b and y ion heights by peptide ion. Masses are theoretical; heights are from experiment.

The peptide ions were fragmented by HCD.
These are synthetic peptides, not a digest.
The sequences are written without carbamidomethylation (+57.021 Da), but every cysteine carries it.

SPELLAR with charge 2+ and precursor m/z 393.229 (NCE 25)
175.119 <6> (y1)
185.092 <19> (b2)
236.666 <1> (y4++)
246.156 <11> (y2)
301.187 <1> (y5++)
314.135 <13> (b3)
349.713 <100> (y6++)
359.240 <25> (y3)
427.219 <3> (b4)
472.324 <38> (y4)
540.303 <1> (b5)
601.367 <53> (y5)
611.340 <1> (b6)
698.420 <5> (y6)

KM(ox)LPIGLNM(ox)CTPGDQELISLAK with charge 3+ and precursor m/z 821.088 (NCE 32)
147.113 <22> (y1)
218.150 <19> (y2)
276.138 <7> (b2)
331.234 <7> (y3)
389.222 <29> (b3)
418.266 <33> (y4)
515.775 <14> (b9++)
531.350 <14> (y5)
585.822 <42> (y11++)
599.359 <23> (b5)
644.434 <13> (y6)
656.380 <17> (b6)
769.464 <19> (b7)
773.477 <8> (y7)
883.507 <18> (b8)
901.535 <13> (y8)
1073.584 <15> (y10)
1170.636 <100> (y11)
1271.684 <7> (y12)
1431.715 <7> (y13)

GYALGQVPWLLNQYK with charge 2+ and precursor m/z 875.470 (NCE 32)
147.113 <1> (y1)
221.092 <20> (b2)
292.129 <43> (b3)
310.176 <4> (y2)
405.213 <6> (b4)
438.235 <3> (y3)
462.235 <3> (b5)
531.293 <4> (y8++)
552.278 <18> (y4)
590.293 <4> (b6)
665.362 <17> (y5)
689.362 <7> (b7)
778.446 <12> (y6)
964.525 <5> (y7)
1061.578 <100> (y8)
1085.578 <1> (b10)
1160.646 <13> (y9)
1288.705 <3> (y10)
1345.726 <14> (y11)
1458.810 <1> (y12)

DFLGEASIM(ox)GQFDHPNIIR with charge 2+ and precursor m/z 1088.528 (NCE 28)
175.119 <41> (y1)
263.103 <11> (b2)
562.251 <11> (b5)
612.383 <100> (y5)
633.288 <14> (b6)
749.442 <67> (y6)
772.388 <12> (y13++)
807.906 <30> (y14++)
864.469 <14> (y7)
900.939 <13> (y16++)
957.481 <47> (y17++)
1011.537 <11> (y8)
1031.015 <13> (y18++)
1196.617 <34> (y10)
1343.652 <25> (y11)
1543.769 <9> (y13)
1564.674 <13> (b14)